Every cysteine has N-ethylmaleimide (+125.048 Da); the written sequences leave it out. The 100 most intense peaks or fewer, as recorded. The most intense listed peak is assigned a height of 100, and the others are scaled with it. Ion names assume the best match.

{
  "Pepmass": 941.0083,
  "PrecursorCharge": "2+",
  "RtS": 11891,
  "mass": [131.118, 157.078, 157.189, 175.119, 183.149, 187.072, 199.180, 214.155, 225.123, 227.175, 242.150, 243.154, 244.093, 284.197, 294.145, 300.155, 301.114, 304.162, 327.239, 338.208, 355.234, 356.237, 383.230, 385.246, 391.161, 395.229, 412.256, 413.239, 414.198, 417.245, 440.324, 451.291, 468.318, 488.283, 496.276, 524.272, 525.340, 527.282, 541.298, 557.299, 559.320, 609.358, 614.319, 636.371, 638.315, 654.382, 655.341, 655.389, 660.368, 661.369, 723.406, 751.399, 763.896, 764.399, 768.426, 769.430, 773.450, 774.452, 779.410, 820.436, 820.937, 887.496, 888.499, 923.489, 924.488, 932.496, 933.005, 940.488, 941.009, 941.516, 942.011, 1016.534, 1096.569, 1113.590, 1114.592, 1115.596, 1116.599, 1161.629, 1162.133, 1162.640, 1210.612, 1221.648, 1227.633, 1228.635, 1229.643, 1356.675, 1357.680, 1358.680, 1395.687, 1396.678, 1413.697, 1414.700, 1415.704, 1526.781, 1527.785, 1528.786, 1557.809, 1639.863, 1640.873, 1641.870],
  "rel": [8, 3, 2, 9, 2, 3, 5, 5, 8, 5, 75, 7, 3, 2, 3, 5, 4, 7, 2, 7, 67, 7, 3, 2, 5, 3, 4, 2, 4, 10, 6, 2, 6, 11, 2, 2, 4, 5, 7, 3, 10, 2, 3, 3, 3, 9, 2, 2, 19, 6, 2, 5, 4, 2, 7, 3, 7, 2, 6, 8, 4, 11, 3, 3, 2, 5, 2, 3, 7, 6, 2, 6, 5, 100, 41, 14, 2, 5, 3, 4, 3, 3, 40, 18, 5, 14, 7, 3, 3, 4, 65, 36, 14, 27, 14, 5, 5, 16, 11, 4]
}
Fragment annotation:
175.12	y1
187.07	internal-GE
199.18	internal-LL-CO
214.16	a2
225.12	b2-NH3
227.18	internal-LL
242.15	b2
243.15	b2 M+1
244.09	internal-EN
284.20	internal-LLG
300.16	internal-LGE
301.11	internal-GEN
304.16	y2
327.24	a3
338.21	b3-NH3
355.23	b3
356.24	b3 M+1
412.26	internal-QLLG
413.24	internal-LLGE
414.20	internal-LGEN
417.25	y3
440.32	a4
451.29	b4-NH3
468.32	b4
488.28	y4
525.34	b5
557.30	y10^2+
559.32	y5
614.32	y11^2+
636.37	b6-H2O
654.38	b6
655.39	b6 M+1
660.37	y6
661.37	y6 M+1
751.40	b7-NH3
763.90	y14^2+
764.40	y14^2+ M+1
768.43	b7
769.43	b7 M+1
773.45	y7
774.45	y7 M+1
820.44	y15^2+
820.94	y15^2+ M+1
887.50	y8
888.50	y8 M+1
932.50	prec-NH3^2+
933.01	prec-NH3^2+ M+1
941.01	prec^2+
941.52	prec^2+ M+1
942.01	prec^2+ M+2
1016.53	y9
1096.57	y10-NH3
1113.59	y10
1114.59	y10 M+1
1115.60	y10 M+2
1116.60	y10 M+3
1210.61	y11-NH3
1221.65	b11
1227.63	y11
1228.64	y11 M+1
1229.64	y11 M+2
1356.68	y12
1357.68	y12 M+1
1358.68	y12 M+2
1395.69	y13-H2O
1396.68	y13-NH3
1413.70	y13
1414.70	y13 M+1
1415.70	y13 M+2
1526.78	y14
1527.79	y14 M+1
1528.79	y14 M+2
1639.86	y15
1640.87	y15 M+1
1641.87	y15 M+2
Top hit: LQLLGENPENITAALER
Certainty: 99%
PTMs: none | Chemical formula: C81H137N23O28 | Matched intensity: 91% | Cleavages seen: 15 of 16 | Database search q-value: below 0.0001 | Organism: Drosophila melanogaster | Neutral mass: 1880.002 Da

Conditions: Species of origin: Drosophila melanogaster. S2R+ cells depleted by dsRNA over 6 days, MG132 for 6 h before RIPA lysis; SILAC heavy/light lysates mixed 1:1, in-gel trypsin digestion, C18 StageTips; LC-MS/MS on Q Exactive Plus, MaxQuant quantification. Conditions of this sample: strain: S2R+; material: cells; genotype: control knockdown (lacZ dsRNA). Protease used: trypsin. For these measurements the instrument was Q Exactive Plus and fragmentation was done by HCD.